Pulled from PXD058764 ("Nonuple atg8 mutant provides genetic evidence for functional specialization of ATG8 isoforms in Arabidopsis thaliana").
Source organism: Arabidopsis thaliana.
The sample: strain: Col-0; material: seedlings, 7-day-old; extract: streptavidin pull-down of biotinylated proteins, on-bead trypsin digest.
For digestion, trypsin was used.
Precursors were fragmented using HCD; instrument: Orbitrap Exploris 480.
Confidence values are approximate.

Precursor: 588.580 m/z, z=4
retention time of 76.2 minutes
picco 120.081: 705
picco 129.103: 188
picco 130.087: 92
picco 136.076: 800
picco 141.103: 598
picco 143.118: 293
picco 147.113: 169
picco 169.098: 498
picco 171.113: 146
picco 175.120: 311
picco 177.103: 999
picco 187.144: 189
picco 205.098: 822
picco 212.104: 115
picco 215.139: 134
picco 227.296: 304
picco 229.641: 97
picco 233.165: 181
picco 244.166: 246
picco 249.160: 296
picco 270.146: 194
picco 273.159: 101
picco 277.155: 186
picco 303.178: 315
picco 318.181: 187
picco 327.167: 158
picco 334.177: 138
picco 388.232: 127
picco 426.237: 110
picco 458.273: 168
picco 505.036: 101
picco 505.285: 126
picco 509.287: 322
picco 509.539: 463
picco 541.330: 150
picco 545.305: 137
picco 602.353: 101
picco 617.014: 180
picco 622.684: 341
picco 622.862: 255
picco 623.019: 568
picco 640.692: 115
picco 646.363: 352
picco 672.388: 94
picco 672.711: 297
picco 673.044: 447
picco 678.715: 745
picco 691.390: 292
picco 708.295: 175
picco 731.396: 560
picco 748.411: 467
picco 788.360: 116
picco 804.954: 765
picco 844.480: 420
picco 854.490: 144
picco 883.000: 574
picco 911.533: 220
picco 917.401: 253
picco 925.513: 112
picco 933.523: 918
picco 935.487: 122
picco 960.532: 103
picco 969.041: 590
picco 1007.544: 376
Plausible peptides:
  GFLPATGVLNHYR(+14.02)PVAVSPSVR (prob. 90%)
Calculated mass: 2350.2910 Da
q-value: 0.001
Residues whose order the peaks leave open: G1-F2, P14-V17, P19-V21
Marked peaks: 175.120 -> y1+ +R; 458.273 -> y4+ +PSV; 229.641 -> y4++; 545.305 -> y5+ +S; 273.159 -> y5++; 911.533 -> y9+; 541.330 -> y10++ +R(+14.02); 622.862 -> y11++ +Y; 691.390 -> y12++ +H; 748.411 -> y13++ +N; 804.954 -> y14++ +L; 854.490 -> y15++ +V; 883.000 -> y16++ +G; 933.523 -> y17++ +T; 622.684 -> y17+++; 969.041 -> y18++ +A; 646.363 -> y18+++; 678.715 -> y19+++ +P; 509.287 -> y19++++; 205.098 -> b2+ +GF; 318.181 -> b3+ +L; 960.532 -> y18-NH3++; 177.103 -> a2+; 141.103 -> int PA-CO; 143.118 -> int VA-CO; 169.098 -> int PA; 171.113 -> int VA; 270.146 -> int PAT; 327.167 -> int PATG; 426.237 -> int PATGV; 120.081 -> immonium F; 136.076 -> immonium Y; 509.539 -> y19++++ isotope; 623.019 -> y17+++ isotope